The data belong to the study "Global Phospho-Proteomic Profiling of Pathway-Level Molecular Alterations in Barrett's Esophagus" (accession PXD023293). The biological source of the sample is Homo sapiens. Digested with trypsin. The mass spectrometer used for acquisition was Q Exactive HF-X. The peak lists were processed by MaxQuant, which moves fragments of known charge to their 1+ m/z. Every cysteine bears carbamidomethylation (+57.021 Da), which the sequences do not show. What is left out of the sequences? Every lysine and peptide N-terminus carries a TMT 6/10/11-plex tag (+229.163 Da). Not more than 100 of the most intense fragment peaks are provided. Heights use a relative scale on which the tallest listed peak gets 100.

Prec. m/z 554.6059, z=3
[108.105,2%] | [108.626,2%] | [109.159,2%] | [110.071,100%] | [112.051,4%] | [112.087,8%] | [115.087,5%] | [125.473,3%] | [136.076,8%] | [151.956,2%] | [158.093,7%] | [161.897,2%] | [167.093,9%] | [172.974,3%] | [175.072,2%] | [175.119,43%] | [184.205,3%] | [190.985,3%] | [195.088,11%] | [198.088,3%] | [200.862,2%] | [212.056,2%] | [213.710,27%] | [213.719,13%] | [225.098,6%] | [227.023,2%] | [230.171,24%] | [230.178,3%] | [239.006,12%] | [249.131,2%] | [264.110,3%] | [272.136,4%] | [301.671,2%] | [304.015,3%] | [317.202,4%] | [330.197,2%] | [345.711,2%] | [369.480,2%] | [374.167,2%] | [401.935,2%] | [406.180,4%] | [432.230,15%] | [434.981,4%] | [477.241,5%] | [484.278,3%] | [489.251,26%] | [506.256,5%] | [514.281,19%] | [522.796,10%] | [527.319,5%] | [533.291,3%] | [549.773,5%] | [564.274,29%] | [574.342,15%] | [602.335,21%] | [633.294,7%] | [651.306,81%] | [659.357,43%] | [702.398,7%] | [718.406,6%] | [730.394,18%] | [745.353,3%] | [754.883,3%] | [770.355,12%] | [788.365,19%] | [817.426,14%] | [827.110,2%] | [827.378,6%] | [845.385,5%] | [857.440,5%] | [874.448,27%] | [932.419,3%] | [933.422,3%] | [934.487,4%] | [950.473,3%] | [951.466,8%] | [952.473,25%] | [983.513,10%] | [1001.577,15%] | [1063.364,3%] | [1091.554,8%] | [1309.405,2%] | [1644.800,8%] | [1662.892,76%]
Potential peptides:
1) SDGLGASGHSSSTNR (0.99)
Modified residues: only the fixed ones; Formula: C62[13C]4H109N22[15N]O27; Calculated mass: 1660.7968 Da; Precursor mass error: -0.5 ppm; Share of listed intensity explained: 62%; From protein: BTB/POZ domain-containing protein 8 (BTBD8, Q5XKL5); Protein positions: 581-595; Neutral mass: 1660.796 Da; Stretches of unproven order: S12-N14
Interpreted peaks: 175.119 y1, 477.241 y4, 564.274 y5, 651.306 y6, 788.365 y7, 845.385 y8, 932.419 y9, 317.202 b1, 432.230 b2, 489.251 b3, 602.335 b4, 659.357 b5, 730.394 b6, 817.426 b7, 874.448 b8, 506.256 b9++, 549.773 b10++, 158.093 y1-NH3, 272.136 y2-NH3, 633.294 y6-H2O, 770.355 y7-H2O, 827.378 y8-H2O, 574.342 a4, 702.398 a6, 167.093 internal-GH-CO, 175.072 internal-SS, 195.088 internal-GH, 225.098 internal-HS, 110.071 immonium H, 112.087 immonium R-NH3, 230.171 cleaved tag, 933.422 y9 M+1